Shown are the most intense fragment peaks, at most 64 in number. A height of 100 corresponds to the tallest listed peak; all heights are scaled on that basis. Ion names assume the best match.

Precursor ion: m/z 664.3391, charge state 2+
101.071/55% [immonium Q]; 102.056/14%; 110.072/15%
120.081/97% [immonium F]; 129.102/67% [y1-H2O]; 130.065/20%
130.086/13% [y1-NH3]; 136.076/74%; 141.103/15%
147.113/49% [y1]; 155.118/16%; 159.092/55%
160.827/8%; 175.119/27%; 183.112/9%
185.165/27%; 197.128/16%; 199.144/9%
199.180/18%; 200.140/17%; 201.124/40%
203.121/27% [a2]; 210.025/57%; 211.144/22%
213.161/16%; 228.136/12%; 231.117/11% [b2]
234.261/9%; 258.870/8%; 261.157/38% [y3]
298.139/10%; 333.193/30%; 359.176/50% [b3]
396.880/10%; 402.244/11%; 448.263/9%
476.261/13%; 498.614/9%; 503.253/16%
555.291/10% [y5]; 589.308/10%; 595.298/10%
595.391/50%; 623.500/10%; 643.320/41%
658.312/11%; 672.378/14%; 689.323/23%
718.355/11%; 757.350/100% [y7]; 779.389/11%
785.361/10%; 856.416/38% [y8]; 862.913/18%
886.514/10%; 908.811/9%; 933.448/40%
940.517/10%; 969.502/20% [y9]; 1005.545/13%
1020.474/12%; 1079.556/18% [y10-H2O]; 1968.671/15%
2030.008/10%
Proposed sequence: VMQLVSDFFGGK
Reliability: firm, 99%
Modifications: none; Chemical formula: C61H94N14O17S; Mass error: -0.4 ppm; Cleavages seen: 7 of 11; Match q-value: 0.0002; Order not fixed by the main ion series: V1-M2, S6-D7

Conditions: The sample is from Trypanosoma brucei. Sample conditions: material: cells; time: bloodstream form. The peptides come from proteins digested with trypsin. Instrument for these spectra: Q Exactive. Charge deconvolution was applied to those fragments whose charge was readable.